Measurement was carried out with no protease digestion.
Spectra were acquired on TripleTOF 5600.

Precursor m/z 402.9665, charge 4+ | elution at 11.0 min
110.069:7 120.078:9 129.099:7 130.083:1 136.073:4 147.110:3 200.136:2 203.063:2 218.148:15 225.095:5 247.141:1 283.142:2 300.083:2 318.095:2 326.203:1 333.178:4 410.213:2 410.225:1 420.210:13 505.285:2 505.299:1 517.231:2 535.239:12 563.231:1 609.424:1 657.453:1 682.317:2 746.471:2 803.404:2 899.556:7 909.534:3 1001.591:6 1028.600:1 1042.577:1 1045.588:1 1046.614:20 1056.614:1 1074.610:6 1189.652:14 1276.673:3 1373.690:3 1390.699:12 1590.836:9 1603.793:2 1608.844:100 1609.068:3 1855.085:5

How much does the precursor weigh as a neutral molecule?
Mass (neutral) 1607.837 Da, computed as (m/z − 1.00728) × 4.

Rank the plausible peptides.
{"HSGKIKIYFDSDAK": "high"}

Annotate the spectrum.
m/z 110.069: H immonium
m/z 120.078: F immonium
m/z 130.083: y1-NH3
m/z 136.073: Y immonium
m/z 147.110: y1
m/z 200.136: y2-H2O
m/z 218.148: y2
m/z 225.095: b2
m/z 300.083: int. DSD-H2O
m/z 318.095: int. DSD
m/z 326.203: b6(2+)
m/z 333.178: y3
m/z 410.213: b4
m/z 420.210: y4
m/z 505.285: b5-H2O
m/z 517.231: y5-H2O
m/z 535.239: y5
m/z 682.317: y6
m/z 746.471: b7-H2O
m/z 909.534: b8-H2O
m/z 1046.614: a9
m/z 1056.614: b9-H2O
m/z 1074.610: b9
m/z 1189.652: b10
m/z 1276.673: b11
m/z 1373.690: b12-H2O
m/z 1608.844: parent

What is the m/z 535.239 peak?
At m/z 535.239 the ion is y5, which denotes the last 5 residues (DSDAK), charge 1+.

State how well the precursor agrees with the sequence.
The computed m/z is 402.9650; the error is therefore +3.8 ppm.